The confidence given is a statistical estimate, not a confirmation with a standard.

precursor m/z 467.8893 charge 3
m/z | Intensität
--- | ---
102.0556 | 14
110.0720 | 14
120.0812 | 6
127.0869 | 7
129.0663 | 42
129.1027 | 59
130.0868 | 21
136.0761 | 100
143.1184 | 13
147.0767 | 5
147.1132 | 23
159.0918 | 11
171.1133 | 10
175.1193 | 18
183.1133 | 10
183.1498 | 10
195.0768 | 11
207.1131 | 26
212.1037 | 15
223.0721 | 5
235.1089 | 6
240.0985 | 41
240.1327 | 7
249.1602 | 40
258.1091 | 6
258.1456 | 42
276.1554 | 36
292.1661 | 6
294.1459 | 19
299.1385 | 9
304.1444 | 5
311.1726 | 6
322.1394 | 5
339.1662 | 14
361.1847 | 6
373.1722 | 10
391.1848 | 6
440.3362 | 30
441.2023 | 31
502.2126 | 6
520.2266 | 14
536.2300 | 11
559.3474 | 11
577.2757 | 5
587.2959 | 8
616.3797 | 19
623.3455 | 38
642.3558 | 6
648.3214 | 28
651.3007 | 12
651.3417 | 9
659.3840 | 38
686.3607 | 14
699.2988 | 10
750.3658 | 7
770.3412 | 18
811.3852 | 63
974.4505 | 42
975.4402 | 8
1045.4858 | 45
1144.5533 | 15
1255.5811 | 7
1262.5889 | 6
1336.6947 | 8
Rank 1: EQVAYYKEDEK
Conf.: 99%
Modifications: none
Precursor error: +0.1 ppm
Intensity explained: 55%
Cleavages seen: 9 of 10
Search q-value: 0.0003
Precursor neutral mass: 1400.646 Da
Order not fixed by the main ion series: E1-Q2
Fragment ions: 102.0556 [a1] | 129.1027 [y1-H2O] | 130.0868 [y1-NH3] | 136.0761 [imm Y] | 143.1184 [int(VA-CO)] | 147.1132 [y1] | 171.1133 [int(VA)] | 207.1131 [int(AY-CO)] | 235.1089 [int(AY)] | 240.0985 [b2-H2O] | 258.1091 [b2] | 258.1456 [y2-H2O] | 276.1554 [y2] | 292.1661 [int(YK)] | 339.1662 [b3-H2O] | 373.1722 [y3-H2O] | 391.1848 [y3] | 502.2126 [y4-H2O] | 520.2266 [y4] | 648.3214 [y5] | 811.3852 [y6] | 974.4505 [y7] | 1045.4858 [y8] | 1144.5533 [y9] | 1255.5811 [y10-NH3]

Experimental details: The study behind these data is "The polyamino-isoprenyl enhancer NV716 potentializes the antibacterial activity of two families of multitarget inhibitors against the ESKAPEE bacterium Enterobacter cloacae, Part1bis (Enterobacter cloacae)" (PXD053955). Biological source: Enterobacter cloacae. The digest was prepared with trypsin. The mass spectrometer was Q Exactive Plus. Peaks come from MaxQuant's processed lists, in which most multiply charged fragments are given as 1+.